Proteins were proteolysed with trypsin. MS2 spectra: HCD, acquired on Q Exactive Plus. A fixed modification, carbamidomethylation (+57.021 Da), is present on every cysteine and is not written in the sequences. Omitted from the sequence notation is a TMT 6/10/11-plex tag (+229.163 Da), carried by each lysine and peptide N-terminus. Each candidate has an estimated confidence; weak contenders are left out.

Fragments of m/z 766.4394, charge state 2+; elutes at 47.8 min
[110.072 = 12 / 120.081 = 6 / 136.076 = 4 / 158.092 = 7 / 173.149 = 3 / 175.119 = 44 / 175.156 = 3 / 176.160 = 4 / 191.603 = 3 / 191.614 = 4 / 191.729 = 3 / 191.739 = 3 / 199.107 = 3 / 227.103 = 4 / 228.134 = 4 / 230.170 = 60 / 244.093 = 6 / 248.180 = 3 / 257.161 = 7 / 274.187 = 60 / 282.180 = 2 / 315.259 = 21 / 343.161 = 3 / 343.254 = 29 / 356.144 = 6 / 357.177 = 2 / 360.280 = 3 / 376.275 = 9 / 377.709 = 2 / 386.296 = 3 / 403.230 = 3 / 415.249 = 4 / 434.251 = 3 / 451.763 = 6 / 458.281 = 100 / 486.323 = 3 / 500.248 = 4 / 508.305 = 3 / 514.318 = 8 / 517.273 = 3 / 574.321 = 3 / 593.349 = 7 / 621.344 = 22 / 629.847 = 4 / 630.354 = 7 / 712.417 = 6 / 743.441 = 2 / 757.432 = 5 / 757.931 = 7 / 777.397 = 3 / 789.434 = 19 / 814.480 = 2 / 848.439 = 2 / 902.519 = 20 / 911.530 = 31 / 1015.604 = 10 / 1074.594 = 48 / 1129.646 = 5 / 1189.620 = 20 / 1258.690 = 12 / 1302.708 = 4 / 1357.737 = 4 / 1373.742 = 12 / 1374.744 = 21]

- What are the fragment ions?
  175.12 (y1); 274.19 (y2); 403.23 (y3); 517.27 (y4); 630.35 (y5); 743.44 (y6); 814.48 (y7); 911.53 (y8); 1074.59 (y9); 1189.62 (y10); 343.25 (b1); 458.28 (b2); 621.34 (b3); 789.43 (b5); 902.52 (b6); 1015.60 (b7); 1129.65 (b8); 1258.69 (b9); 158.09 (y1-NH3); 257.16 (y2-NH3); 500.25 (y4-NH3); 315.26 (a1); 593.35 (a3); 757.43 (precursor-H2O++); 757.93 (precursor-NH3++); 228.13 (internal LN); 244.09 (internal NE); 282.18 (internal PAL); 343.16 (internal NEV); 357.18 (internal LNE); 136.08 (Y immonium); 230.17 (tag ion)

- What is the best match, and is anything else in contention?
  IDYPALLNEVR
P(correct): 99%

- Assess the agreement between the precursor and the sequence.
  Calculation gives m/z 766.4377, hence an error of +2.2 ppm.

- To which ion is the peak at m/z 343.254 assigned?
  m/z 343.254 is labelled b1, which refers to the first residue (I), charge 1+.

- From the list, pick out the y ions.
  y1, y2, y3, y4, y5, y6, y7, y8, y9 and y10.

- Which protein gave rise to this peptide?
  5-methylthioadenosine/S-adenosylhomocysteine deaminase (mtaD, A0ABX6NE26), residues 420 to 430.